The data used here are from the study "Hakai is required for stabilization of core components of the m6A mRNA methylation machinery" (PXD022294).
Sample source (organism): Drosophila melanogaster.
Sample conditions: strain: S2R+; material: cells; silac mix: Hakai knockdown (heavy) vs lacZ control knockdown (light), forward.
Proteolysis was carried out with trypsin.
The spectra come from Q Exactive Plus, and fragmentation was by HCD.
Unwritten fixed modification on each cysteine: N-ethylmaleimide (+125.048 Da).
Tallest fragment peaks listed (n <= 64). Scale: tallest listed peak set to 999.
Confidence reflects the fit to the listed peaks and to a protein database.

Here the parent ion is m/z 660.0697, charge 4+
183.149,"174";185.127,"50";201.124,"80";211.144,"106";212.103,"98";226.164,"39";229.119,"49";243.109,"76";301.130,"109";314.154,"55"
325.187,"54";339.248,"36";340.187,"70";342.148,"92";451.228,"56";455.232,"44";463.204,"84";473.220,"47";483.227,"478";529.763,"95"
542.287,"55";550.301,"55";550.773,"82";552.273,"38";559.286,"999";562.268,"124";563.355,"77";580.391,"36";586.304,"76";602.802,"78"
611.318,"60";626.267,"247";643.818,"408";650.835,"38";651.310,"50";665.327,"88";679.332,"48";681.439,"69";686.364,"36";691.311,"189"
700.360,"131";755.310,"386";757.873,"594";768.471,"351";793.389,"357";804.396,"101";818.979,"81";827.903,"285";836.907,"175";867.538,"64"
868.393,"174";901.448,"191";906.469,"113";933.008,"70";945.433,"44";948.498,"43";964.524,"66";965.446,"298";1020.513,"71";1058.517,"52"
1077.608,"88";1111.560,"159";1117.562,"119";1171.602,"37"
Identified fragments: y1 185.127; y3 463.204; y4 626.267; y5 755.310; y6 868.393; y7 965.446; y7^2 483.227; b2 301.130; b5 679.332; b7 945.433; b7^2 473.220; b8 1058.517; b8^2 529.763; b9 1171.602; b9^2 586.304; b10^2 643.818; b11^2 700.360; b12^2 757.873; b13^2 793.389; b14^2 836.907; y2-H2O 314.154; y4-CH4SO 562.268; y5-CH4SO 691.311; y6-CH4SO 804.396; y7-CH4SO 901.448; y7-CH4SO^2 451.228; b14-H2O^2 827.903; internal PL-CO 183.149; internal LD-CO 201.124; internal PL 211.144; internal LD 229.119; internal PLE 340.187
Best match: YHQHLHELLDLDASPLEYMM(ox)R(+10)
ID confidence: tentative, 50%
Also possible: YHQHLHELLDLDASPLEYM(ox)MR(+10) (tentative, 45%)